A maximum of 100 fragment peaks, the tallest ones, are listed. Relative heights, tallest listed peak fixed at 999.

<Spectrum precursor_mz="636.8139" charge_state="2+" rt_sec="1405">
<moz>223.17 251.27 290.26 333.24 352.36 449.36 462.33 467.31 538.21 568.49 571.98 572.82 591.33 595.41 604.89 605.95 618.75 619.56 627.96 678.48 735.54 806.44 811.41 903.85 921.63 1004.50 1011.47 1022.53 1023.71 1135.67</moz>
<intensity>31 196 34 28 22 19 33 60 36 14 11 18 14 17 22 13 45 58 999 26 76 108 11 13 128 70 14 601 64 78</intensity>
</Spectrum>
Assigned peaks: 462.33 (y4) | 591.33 (y5 +E) | 678.48 (y6 +S) | 735.54 (y7 +G) | 806.44 (y8 +A) | 921.63 (y9 +D) | 1022.53 (y10 +T) | 1135.67 (y11 +L) | 251.27 (b2 +HL) | 352.36 (b3 +T) | 467.31 (b4 +D) | 595.41 (b6 +AG) | 811.41 (b8 +SE) | 1004.50 (y10-H2O) | 449.36 (b4-H2O) | 223.17 (a2) | 627.96 (precursor-H2O^2) | 1023.71 (y10+i)
Call: HLTDAGSETVSR (prob. 0.99)
Modified residues: none
Calculated mass: 1271.6106 Da
Mass error: +2.1 ppm
Intensity explained: 89%
Bond coverage: 8 of 11
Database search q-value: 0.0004

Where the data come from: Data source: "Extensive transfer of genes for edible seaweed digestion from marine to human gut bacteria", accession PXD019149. The sample is from Bacteroides thetaiotaomicron. Conditions of this sample: strain: 3731. Enzyme used for proteolysis: trypsin. These are CID spectra acquired on LTQ Orbitrap Classic. The fragment scans are low resolution (about ±0.5 m/z).